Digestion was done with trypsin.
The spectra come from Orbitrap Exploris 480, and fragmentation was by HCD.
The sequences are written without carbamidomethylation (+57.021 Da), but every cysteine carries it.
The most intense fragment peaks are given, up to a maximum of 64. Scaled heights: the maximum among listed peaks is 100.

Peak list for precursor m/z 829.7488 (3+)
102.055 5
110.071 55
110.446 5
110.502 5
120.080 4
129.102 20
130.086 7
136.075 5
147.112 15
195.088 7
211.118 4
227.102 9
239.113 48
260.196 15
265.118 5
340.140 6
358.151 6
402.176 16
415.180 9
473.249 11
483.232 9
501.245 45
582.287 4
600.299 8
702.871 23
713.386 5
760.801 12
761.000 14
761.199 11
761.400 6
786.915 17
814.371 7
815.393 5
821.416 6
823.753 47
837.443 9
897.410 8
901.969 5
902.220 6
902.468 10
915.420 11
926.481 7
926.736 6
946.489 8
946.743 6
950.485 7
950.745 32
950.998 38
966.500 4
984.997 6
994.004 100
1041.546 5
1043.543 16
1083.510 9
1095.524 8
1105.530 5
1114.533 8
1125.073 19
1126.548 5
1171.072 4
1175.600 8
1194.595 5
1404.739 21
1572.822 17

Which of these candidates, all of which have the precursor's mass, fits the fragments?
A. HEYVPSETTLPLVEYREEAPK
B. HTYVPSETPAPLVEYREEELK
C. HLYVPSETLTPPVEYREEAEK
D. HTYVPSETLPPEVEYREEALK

The answer is B.

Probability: 99%
Interpreted peaks: 994.004: y17^2, 110.071: imm H, 239.113: b2, 823.753: prec-H2O^3, 501.245: b4, 702.871: y11^2, 1404.739: y11, 129.102: y1-H2O, 1125.073: y19^2, 786.915: y13^2, 1572.822: y13, 402.176: b3, 1043.543: y18^2, 260.196: y2, 147.112: y1, 473.249: a4, 915.420: b8, 415.180: internal-PSET, 837.443: y14^2, 483.232: b4-H2O, 1083.510: b10, 1175.600: y20^2, 897.410: b8-H2O, 1095.524: y8, 1114.533: b19^2, 814.371: b7, 130.086: y1-NH3, 984.997: y17-H2O^2, 1194.595: y9, 102.055: imm E, 1105.530: b19-H2O^2, 265.118: internal-TY, 136.075: imm Y, 901.969: y15^2, 966.500: y7, 1171.072: b20^2, 211.118: a2